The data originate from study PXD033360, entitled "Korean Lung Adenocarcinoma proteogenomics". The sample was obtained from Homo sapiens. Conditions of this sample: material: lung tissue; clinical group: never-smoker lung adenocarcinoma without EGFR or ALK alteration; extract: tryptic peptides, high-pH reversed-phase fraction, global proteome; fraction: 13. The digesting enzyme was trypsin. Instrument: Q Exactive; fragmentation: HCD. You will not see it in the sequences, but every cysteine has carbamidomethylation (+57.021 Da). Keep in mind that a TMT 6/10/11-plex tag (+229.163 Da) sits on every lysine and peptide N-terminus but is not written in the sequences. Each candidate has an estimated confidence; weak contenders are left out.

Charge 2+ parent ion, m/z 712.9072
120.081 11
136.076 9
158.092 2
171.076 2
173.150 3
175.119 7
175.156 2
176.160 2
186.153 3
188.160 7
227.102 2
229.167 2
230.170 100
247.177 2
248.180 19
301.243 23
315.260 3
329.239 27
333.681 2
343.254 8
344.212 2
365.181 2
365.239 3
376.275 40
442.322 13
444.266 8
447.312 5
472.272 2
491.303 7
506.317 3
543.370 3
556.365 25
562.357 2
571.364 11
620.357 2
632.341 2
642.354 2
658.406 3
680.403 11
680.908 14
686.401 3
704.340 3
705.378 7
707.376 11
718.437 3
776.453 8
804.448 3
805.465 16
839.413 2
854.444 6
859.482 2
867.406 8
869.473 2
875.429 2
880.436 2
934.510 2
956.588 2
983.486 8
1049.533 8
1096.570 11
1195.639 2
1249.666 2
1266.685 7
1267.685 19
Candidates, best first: {"VIEFSEDK": "high, 99%"}
Molecular formula: C59[13C]8H107N11[15N]2O20 | Monoisotopic mass: 1423.7964 Da | Precursor error: +2.4 ppm | Matched intensity: 56% | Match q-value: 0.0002 | Source protein: Tight junction-associated protein 1 (TJAP1, Q5JTD0) | Precursor neutral mass: 1423.800 Da | Order not fixed by the main ion series: none
Assigned peaks: 230.170 [intact tag], 376.275 [y1], 329.239 [b1], 301.243 [a1], 805.465 [b5], 442.322 [b2], 571.364 [b3], 1096.570 [y7], 120.081 [F immonium], 707.376 [y4], 983.486 [y6], 1049.533 [b7], 491.303 [y2], 854.444 [y5], 543.370 [a3], 718.437 [b4], 934.510 [b6]